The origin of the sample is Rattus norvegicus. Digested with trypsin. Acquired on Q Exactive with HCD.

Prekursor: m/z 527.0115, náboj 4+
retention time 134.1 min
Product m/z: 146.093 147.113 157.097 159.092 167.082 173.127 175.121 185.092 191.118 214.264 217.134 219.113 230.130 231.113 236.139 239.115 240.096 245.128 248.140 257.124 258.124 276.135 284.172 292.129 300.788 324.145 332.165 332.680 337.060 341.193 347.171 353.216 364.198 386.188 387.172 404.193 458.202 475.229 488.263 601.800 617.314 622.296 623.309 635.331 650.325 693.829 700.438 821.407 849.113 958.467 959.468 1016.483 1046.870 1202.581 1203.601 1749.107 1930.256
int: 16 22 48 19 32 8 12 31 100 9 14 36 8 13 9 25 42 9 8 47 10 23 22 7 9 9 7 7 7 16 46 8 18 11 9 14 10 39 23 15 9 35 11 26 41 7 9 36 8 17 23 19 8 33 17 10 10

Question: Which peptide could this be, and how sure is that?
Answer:
* AFQQFPSPPFHWFFGHK 0.99

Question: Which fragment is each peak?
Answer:
  147.11 y1+ +K
  284.17 y2+ +H
  341.19 y3+ +G
  488.26 y4+ +F
  635.33 y5+ +F
  821.41 y6+ +W
  958.47 y7+ +H
  1202.58 y9+ +PF
  601.80 y9++
  650.33 y10++ +P
  219.11 b2+ +AF
  347.17 b3+ +Q
  475.23 b4+ +Q
  622.30 b5+ +F
  458.20 b4-NH3+
  191.12 a2+
  157.10 int PS-CO
  167.08 int PS-H2O
  185.09 int PS
  217.13 int FP-CO
  245.13 int FP
  248.14 int FQ-CO
  257.12 int QQ
  276.14 int FQ
  324.15 int HW
  404.19 int FQQ
  159.09 imm. W